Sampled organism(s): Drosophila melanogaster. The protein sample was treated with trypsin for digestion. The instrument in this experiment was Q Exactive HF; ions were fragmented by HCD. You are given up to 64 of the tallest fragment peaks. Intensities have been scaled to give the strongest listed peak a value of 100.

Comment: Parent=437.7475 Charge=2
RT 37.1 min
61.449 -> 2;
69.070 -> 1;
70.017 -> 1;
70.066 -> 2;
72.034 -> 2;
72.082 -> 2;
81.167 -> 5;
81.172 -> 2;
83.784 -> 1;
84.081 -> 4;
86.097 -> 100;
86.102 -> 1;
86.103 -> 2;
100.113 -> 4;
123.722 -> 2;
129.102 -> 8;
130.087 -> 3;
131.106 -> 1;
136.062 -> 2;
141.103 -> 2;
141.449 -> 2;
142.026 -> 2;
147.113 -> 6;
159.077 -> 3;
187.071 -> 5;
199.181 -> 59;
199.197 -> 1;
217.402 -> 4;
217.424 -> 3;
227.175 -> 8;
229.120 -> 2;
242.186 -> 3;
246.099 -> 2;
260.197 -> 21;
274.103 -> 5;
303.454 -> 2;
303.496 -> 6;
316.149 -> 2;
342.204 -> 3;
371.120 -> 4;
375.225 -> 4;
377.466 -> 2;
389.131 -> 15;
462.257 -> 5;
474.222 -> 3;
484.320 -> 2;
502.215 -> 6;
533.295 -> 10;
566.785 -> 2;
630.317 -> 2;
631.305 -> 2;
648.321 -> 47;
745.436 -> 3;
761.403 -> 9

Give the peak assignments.
84.081 (imm K-NH3) | 86.097 (imm L/I) | 129.102 (y1-H2O) | 130.087 (y1-NH3) | 147.113 (y1) | 159.077 (int. AS) | 187.071 (int. DA) | 199.181 (a2) | 227.175 (b2) | 229.120 (int. ID) | 242.186 (y2-H2O) | 260.197 (y2) | 274.103 (int. DAS) | 316.149 (y6-NH3++) | 342.204 (b3) | 375.225 (y3) | 389.131 (int. DASD) | 462.257 (y4) | 533.295 (y5) | 630.317 (y6-H2O) | 648.321 (y6) | 761.403 (y7)

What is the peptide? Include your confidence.
#1 LIDASDLK	99%

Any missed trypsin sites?
No missed cleavages.

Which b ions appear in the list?
b2 and b3.